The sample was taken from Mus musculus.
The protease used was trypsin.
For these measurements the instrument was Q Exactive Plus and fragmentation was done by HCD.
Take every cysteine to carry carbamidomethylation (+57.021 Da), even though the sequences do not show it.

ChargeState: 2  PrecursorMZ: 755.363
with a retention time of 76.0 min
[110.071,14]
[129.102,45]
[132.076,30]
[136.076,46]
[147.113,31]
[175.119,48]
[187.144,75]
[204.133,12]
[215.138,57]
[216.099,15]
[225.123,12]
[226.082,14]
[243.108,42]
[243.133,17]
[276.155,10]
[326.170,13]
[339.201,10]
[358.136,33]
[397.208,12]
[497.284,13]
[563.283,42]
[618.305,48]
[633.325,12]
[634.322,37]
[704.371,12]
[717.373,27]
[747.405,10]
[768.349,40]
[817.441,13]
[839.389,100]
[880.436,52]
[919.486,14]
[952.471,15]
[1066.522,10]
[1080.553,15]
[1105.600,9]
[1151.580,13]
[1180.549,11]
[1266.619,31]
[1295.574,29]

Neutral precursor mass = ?
Taking the proton mass 1.00728 off the m/z and then multiplying by 2 gives 1508.711 Da.

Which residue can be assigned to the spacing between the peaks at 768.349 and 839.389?
The gap comes to 71.040. The residue that fits is alanine (A), residue mass 71.037.

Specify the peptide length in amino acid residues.
13 residues.

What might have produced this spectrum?
  TLDNNLATEAYER | confident

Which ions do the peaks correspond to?
175.119 = y1+, 768.349 = y6+, 839.389 = y7+, 952.471 = y8+, 1066.522 = y9+, 1180.549 = y10+, 1295.574 = y11+, 215.138 = b2+, 187.144 = a2+, 136.076 = immonium Y